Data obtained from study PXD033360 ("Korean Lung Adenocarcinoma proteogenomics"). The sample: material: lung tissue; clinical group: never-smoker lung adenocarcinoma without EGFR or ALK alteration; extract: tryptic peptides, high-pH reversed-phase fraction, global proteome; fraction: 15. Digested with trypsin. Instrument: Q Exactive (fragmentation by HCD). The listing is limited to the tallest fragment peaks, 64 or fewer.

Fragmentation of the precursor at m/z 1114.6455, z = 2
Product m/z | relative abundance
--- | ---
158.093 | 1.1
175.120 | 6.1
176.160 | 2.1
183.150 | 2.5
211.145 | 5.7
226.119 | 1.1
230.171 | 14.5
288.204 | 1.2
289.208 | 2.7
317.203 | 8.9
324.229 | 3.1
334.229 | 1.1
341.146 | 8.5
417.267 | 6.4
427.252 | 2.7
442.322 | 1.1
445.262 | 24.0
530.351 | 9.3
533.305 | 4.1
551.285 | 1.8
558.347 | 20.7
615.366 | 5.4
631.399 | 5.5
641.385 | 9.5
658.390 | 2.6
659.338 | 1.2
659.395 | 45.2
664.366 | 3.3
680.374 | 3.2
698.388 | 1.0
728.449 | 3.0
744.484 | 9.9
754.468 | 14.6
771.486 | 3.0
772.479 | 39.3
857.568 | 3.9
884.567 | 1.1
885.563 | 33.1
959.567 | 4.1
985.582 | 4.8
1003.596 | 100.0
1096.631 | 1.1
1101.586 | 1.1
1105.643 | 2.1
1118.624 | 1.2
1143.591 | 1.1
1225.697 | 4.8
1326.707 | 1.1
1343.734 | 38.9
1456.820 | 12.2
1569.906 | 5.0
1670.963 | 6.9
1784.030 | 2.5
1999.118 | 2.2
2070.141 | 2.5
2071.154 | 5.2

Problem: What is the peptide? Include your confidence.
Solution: (+229.16)-SQLTIIPQDPILFSGTLR
P(correct): 99%

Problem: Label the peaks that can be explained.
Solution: 158.093 -> y1-NH3 | 175.120 -> y1 | 183.150 -> IP-CO internal | 211.145 -> IP internal | 226.119 -> PQ internal | 230.171 -> intact tag | 288.204 -> y2 | 289.208 -> a1 | 317.203 -> b1 | 324.229 -> IIP internal | 341.146 -> PQD internal | 417.267 -> a2 | 427.252 -> b2-H2O | 445.262 -> b2 | 530.351 -> a3 | 533.305 -> y5 | 551.285 -> PQDPI internal | 558.347 -> b3 | 631.399 -> a4 | 641.385 -> b4-H2O | 659.395 -> b4 | 664.366 -> PQDPIL internal | 680.374 -> y6 | 744.484 -> a5 | 754.468 -> b5-H2O | 772.479 -> b5 | 857.568 -> a6 | 885.563 -> b6 | 985.582 -> y9-H2O | 1003.596 -> y9 | 1105.643 -> precursor-H2O++ | 1118.624 -> y10 | 1225.697 -> b9 | 1326.707 -> y12-NH3 | 1343.734 -> y12 | 1456.820 -> y13 | 1569.906 -> y14 | 1670.963 -> y15 | 1784.030 -> y16

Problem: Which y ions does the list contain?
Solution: y1, y2, y5, y6, y9, y10, y12, y13, y14, y15 and y16.

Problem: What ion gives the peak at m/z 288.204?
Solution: m/z: 288.204 | Ion: y2 | Description: the last 2 residues (LR), charge 1+

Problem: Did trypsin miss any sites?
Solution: There are none.